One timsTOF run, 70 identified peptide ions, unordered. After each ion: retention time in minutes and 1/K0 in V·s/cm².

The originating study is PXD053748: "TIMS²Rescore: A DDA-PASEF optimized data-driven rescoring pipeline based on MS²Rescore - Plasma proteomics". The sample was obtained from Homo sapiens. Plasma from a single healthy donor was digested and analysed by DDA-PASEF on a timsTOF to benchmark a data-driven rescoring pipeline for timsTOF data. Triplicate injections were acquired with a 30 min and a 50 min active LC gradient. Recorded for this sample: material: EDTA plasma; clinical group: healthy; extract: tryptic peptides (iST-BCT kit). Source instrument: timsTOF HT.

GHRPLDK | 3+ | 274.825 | 5.4 min | 0.635
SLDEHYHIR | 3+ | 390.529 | 13.3 min | 0.726
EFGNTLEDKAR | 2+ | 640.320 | 14.0 min | 0.928
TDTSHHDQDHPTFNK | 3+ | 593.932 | 8.8 min | 0.852
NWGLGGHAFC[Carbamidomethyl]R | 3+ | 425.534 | 21.3 min | 0.766
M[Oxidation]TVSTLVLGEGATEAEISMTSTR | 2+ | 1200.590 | 30.0 min | 1.260
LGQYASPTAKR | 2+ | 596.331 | 11.5 min | 0.913
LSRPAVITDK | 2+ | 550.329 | 14.7 min | 0.892
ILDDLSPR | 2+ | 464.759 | 20.7 min | 0.784
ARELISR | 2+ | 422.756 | 10.9 min | 0.779
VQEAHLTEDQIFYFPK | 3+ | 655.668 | 28.2 min | 0.925
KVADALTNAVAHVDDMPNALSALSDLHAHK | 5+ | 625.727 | 31.2 min | 0.902
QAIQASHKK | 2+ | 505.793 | 3.2 min | 0.835
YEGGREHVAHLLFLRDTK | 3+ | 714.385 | 20.0 min | 0.967
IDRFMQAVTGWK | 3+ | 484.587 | 26.0 min | 0.750
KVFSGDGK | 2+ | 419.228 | 8.0 min | 0.744
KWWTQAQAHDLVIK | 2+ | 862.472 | 22.6 min | 1.116
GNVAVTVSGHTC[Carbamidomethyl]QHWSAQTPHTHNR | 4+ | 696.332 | 14.5 min | 0.920
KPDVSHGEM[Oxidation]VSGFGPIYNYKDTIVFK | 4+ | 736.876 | 26.9 min | 1.020
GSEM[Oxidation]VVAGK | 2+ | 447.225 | 9.2 min | 0.751
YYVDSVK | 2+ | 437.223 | 14.9 min | 0.796
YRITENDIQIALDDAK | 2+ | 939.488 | 26.4 min | 1.115
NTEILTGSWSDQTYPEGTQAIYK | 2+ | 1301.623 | 28.0 min | 1.267
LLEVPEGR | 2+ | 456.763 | 19.4 min | 0.806
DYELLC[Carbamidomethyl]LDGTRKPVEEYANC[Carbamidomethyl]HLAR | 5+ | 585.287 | 25.3 min | 0.877
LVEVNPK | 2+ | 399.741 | 13.7 min | 0.768
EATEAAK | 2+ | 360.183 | 1.1 min | 0.716
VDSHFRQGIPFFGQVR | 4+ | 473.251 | 26.8 min | 0.788
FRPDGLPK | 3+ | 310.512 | 15.7 min | 0.689
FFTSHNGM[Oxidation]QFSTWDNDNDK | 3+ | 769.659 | 22.0 min | 0.851
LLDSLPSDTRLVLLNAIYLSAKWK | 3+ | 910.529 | 33.1 min | 1.177
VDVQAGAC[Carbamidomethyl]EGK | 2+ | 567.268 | 11.4 min | 0.830
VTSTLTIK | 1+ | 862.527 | 16.7 min | 1.180
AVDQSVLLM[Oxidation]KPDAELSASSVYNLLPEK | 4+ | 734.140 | 31.3 min | 1.008
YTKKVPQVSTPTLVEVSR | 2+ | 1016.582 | 20.7 min | 1.189
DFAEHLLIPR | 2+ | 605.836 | 26.9 min | 0.945
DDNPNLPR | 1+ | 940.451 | 13.6 min | 1.269
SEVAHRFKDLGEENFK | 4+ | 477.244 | 17.5 min | 0.791
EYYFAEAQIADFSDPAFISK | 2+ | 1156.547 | 32.1 min | 1.251
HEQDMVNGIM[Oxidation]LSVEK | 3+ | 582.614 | 23.0 min | 0.857
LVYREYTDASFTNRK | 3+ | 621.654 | 17.9 min | 0.884
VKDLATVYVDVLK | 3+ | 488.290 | 30.0 min | 0.788
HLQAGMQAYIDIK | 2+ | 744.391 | 23.6 min | 1.028
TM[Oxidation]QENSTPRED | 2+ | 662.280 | 7.7 min | 0.890
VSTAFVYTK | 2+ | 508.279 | 19.4 min | 0.833
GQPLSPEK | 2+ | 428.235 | 11.0 min | 0.753
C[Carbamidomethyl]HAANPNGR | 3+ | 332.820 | 2.8 min | 0.682
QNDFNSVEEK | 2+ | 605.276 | 13.4 min | 0.924
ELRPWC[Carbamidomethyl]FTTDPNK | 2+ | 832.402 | 24.6 min | 1.031
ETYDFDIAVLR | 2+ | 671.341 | 30.8 min | 0.967
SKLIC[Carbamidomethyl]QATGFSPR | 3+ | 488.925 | 19.0 min | 0.780
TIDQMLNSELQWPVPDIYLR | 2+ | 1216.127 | 33.2 min | 1.255
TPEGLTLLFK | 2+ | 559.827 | 31.3 min | 0.865
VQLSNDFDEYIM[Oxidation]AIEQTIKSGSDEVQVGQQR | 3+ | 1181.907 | 33.2 min | 1.102
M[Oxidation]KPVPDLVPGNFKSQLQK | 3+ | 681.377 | 22.3 min | 0.983
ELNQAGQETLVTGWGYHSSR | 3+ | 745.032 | 24.0 min | 0.998
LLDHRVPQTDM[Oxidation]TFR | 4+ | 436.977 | 17.4 min | 0.730
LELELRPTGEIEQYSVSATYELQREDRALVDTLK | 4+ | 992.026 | 31.7 min | 1.128
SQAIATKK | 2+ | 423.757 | 6.3 min | 0.754
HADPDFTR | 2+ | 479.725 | 10.9 min | 0.817
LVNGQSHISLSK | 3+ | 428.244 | 15.2 min | 0.791
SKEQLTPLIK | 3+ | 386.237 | 19.1 min | 0.746
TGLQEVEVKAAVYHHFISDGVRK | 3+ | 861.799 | 23.5 min | 1.067
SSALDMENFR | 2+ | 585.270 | 22.5 min | 0.900
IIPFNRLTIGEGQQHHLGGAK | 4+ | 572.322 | 22.4 min | 0.869
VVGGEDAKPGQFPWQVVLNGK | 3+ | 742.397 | 30.7 min | 0.889
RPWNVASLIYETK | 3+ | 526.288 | 28.2 min | 0.808
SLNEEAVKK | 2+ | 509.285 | 9.6 min | 0.830
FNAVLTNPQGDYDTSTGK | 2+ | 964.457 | 22.2 min | 1.124
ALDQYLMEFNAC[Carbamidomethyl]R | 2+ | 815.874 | 30.1 min | 1.043